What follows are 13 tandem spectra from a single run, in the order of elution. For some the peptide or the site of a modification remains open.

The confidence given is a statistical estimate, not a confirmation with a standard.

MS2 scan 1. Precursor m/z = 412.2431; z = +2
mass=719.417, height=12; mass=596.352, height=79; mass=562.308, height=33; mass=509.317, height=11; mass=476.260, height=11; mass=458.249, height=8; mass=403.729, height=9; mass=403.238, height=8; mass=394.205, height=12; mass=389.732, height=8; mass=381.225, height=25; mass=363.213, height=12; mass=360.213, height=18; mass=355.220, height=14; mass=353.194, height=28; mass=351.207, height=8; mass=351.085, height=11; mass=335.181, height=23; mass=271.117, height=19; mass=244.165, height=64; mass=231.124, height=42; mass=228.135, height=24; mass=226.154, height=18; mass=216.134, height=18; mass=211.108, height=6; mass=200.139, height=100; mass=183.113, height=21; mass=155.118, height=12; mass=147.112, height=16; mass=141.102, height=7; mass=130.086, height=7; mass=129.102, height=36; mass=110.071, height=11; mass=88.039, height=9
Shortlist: unknown

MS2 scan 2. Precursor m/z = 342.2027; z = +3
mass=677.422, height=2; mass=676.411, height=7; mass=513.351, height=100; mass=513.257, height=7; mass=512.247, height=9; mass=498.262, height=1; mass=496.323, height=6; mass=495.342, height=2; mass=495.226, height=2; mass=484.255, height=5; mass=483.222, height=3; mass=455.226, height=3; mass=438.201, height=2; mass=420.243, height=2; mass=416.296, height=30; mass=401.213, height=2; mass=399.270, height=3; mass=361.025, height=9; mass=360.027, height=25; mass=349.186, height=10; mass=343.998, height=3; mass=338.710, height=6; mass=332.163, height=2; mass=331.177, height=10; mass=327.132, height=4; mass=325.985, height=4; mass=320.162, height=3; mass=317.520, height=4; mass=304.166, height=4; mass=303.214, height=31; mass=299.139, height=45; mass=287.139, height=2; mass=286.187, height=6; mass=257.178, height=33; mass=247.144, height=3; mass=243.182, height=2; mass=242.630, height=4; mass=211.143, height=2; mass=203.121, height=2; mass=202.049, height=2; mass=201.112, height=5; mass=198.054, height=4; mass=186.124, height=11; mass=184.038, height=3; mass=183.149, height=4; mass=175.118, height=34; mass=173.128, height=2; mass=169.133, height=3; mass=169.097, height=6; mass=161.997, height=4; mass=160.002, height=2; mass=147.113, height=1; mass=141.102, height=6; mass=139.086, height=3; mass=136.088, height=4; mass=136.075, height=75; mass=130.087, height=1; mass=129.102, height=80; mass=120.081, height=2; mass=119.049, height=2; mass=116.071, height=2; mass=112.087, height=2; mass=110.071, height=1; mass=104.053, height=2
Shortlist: no reliable match

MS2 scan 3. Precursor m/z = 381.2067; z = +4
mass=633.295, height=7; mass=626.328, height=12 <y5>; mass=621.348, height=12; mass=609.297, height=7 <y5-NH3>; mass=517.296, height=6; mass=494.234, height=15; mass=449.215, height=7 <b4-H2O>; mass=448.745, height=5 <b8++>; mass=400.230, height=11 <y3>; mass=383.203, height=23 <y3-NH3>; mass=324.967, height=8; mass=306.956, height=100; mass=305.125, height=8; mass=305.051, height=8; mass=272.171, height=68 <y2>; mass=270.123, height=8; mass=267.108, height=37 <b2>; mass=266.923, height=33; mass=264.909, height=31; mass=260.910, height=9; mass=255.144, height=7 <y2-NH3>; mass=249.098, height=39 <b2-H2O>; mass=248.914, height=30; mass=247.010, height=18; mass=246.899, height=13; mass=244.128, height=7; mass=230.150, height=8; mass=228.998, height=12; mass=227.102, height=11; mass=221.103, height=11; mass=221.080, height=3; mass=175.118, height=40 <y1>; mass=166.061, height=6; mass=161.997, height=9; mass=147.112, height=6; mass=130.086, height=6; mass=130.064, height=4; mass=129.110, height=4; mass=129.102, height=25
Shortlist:
- EHISTTKVPEQPR (90%)
Modifications: none; Chemical formula: C65H108N20O22; Precursor error: +2.0 ppm; Protein match: Titin (Ttn, A2ASS6)

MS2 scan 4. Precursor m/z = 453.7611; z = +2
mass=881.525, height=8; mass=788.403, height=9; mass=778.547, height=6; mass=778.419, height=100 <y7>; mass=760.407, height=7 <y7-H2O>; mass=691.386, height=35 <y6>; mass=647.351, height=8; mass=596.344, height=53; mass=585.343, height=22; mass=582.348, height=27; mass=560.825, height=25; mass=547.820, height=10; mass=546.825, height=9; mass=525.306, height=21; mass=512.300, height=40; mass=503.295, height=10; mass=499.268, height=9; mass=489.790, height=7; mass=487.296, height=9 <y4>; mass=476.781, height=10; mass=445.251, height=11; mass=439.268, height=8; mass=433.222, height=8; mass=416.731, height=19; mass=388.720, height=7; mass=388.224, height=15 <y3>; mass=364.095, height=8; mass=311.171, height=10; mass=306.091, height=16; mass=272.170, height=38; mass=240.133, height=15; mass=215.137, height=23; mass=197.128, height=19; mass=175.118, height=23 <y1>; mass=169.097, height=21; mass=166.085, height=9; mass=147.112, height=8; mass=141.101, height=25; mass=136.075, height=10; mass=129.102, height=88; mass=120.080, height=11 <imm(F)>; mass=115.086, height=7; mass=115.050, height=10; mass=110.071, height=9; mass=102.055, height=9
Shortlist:
- KSGFVNVR (90%)
Modifications: none; Chemical formula: C40H67N13O11; Precursor error: -0.7 ppm; Protein match: Titin (Ttn, A2ASS6)

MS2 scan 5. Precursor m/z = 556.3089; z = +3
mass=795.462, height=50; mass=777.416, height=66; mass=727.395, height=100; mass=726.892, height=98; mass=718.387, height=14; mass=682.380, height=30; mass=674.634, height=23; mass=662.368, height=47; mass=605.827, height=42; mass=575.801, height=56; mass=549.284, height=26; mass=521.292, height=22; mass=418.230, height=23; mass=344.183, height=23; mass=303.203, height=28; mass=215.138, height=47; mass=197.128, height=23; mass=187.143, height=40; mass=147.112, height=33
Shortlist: unassigned

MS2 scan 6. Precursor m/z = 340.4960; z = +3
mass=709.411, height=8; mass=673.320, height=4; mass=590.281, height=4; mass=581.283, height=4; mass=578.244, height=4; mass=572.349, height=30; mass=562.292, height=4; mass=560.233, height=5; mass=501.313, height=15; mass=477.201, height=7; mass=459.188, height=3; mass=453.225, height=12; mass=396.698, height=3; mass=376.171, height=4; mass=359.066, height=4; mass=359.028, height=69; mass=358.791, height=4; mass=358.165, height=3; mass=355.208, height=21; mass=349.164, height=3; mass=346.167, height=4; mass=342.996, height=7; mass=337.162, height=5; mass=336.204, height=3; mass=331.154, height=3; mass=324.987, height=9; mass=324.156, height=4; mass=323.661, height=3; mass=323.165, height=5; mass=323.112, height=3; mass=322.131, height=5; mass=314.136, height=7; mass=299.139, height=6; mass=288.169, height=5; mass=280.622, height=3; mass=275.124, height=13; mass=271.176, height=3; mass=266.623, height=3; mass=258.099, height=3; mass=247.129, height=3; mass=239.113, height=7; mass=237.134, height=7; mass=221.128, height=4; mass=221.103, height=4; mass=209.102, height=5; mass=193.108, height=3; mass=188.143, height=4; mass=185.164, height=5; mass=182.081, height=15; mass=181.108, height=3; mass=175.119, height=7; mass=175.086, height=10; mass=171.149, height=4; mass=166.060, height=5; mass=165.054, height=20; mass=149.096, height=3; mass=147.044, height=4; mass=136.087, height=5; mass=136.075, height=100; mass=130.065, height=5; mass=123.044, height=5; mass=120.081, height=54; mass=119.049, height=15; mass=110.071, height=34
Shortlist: unknown

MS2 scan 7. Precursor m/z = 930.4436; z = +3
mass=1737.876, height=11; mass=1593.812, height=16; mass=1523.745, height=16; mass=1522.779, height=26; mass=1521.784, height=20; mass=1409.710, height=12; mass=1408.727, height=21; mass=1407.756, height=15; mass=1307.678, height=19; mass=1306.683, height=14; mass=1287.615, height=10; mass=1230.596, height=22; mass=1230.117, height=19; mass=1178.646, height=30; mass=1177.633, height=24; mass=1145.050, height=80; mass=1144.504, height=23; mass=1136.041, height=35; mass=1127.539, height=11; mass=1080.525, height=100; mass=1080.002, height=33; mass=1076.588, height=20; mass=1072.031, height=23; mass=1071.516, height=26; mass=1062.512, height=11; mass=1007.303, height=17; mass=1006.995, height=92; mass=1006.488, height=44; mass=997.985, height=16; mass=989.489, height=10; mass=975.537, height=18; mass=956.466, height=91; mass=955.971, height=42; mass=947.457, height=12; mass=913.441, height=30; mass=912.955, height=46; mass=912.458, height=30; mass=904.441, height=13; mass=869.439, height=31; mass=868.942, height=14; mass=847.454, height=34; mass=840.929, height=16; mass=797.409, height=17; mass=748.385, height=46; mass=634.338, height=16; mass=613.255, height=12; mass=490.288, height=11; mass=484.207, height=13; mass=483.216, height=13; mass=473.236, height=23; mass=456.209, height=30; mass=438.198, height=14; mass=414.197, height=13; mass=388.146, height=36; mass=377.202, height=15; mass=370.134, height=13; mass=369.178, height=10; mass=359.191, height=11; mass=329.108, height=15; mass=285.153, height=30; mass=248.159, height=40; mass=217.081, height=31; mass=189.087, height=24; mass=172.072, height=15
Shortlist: not identified
A peptide near this m/z would explain some peaks: SENGLEFTSSGSANTETTKVNGSLETK, 3+, precursor 930.11. Ions: b2 217.08, y2 248.16, y3 377.20, b4 388.15, y4 490.29, y6 634.34, y7 748.39, y8 847.45, y10 1076.59, y12 1306.68, y14 1521.78

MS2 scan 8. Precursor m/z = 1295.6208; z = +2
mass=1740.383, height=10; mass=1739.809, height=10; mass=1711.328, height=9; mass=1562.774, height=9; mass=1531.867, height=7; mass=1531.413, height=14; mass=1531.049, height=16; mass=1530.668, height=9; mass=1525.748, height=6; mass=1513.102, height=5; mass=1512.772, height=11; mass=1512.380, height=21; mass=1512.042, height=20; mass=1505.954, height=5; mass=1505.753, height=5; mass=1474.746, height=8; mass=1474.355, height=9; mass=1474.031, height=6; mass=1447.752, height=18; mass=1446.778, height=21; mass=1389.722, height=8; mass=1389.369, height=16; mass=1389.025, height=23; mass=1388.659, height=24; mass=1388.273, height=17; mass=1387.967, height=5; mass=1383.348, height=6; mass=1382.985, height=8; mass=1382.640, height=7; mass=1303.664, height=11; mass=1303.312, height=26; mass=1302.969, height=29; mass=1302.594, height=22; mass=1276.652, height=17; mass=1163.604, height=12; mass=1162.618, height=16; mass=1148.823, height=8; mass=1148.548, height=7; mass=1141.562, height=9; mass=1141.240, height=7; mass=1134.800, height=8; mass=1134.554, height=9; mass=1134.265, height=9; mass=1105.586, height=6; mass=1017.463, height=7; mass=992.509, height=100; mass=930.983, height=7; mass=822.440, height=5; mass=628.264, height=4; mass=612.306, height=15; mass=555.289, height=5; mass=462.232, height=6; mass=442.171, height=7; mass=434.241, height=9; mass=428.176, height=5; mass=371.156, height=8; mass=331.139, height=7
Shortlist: none found

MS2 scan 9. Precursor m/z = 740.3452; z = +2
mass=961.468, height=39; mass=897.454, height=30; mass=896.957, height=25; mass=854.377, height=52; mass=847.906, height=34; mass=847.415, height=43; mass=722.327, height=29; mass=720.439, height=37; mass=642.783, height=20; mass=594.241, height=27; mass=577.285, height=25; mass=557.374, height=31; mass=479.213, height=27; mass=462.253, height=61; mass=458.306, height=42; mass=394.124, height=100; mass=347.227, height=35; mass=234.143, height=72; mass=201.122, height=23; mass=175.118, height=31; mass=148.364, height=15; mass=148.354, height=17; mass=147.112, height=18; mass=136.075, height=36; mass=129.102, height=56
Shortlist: unassigned

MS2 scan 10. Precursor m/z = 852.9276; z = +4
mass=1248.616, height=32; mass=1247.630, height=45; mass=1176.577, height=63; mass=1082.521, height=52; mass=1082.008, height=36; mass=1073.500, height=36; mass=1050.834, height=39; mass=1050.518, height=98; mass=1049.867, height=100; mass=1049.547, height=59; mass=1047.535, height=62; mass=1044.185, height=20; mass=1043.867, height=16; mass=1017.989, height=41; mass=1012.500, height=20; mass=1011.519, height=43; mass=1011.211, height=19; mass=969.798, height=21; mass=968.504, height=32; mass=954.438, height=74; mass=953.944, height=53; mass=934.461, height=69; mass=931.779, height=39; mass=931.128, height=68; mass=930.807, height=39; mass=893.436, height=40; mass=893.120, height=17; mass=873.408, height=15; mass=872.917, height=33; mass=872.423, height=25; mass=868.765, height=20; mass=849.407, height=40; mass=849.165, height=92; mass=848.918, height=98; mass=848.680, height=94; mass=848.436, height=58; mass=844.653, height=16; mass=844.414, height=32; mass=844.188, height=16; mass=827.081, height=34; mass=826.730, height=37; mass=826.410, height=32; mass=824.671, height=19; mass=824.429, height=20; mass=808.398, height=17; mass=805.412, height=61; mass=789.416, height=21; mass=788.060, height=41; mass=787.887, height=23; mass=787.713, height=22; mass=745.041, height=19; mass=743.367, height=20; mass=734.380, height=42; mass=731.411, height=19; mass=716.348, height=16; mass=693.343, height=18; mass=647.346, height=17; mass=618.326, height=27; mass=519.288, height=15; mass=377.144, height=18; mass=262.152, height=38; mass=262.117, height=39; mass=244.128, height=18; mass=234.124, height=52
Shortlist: unknown

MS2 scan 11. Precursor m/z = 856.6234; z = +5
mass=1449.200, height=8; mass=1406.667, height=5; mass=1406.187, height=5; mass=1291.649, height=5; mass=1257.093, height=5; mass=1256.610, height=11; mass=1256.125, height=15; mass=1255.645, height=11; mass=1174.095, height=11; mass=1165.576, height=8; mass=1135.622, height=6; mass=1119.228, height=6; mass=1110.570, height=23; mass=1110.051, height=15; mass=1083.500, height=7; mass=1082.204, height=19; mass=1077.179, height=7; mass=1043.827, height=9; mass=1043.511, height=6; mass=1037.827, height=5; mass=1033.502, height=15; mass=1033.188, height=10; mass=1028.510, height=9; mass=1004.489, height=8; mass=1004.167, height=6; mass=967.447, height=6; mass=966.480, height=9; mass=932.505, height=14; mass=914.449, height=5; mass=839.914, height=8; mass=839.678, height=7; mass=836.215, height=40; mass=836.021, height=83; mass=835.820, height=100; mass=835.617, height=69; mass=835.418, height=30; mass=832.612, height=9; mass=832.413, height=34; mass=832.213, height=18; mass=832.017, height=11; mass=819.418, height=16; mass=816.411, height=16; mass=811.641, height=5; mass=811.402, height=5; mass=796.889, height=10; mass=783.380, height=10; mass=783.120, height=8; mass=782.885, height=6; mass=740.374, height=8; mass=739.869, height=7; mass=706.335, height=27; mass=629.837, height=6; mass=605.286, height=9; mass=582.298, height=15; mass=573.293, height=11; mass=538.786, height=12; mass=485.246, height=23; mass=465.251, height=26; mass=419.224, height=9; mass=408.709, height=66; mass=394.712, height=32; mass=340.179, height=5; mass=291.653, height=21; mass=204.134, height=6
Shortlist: no reliable match

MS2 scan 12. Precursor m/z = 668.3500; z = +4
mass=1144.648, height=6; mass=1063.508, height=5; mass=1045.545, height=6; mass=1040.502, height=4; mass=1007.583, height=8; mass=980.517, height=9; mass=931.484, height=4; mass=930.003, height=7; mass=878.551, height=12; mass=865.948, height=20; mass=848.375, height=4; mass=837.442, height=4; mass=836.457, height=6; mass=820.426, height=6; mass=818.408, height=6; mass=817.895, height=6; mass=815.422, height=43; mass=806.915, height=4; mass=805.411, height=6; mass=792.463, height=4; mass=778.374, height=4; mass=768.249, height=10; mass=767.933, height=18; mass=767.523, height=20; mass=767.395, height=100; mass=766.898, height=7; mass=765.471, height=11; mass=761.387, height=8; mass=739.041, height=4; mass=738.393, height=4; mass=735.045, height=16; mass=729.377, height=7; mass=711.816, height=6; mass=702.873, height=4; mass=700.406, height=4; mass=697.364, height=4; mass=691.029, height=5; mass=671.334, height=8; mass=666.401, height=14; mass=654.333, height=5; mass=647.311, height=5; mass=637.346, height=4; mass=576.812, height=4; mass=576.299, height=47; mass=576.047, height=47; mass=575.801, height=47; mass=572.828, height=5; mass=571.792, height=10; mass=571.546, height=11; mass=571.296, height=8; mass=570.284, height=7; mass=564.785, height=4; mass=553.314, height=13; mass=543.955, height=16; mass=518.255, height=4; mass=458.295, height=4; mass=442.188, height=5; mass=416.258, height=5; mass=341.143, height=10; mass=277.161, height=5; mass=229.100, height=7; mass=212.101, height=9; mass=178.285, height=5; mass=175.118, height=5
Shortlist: no reliable match

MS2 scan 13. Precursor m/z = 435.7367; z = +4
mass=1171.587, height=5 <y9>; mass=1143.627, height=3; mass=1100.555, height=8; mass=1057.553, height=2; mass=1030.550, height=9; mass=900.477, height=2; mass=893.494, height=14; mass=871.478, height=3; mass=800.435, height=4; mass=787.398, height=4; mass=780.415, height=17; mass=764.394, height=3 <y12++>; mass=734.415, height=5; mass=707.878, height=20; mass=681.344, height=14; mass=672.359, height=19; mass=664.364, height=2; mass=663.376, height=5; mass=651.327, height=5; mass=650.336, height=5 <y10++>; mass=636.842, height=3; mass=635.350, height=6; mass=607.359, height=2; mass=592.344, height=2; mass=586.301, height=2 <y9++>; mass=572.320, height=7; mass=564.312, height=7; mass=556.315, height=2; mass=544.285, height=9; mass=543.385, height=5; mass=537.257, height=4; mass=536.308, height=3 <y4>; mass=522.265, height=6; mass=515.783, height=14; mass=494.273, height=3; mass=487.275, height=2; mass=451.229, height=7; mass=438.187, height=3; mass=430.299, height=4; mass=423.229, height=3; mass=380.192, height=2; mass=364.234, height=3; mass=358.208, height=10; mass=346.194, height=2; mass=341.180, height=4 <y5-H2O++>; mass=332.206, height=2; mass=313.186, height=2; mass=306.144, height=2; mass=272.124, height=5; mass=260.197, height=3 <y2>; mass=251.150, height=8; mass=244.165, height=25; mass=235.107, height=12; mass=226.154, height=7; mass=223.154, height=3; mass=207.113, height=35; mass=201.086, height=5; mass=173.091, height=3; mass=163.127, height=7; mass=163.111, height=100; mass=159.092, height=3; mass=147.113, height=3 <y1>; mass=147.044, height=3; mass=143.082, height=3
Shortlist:
- VLVEQTKNEYFELK (60%)

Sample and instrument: The sample under study is from Mus musculus. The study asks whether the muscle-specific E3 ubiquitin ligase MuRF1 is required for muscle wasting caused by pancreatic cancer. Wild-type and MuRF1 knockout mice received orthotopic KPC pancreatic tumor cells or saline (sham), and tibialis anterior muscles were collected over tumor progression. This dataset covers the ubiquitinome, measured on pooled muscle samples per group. The digest was prepared with trypsin. Spectra were acquired by HCD fragmentation; the instrument was Orbitrap Fusion Lumos.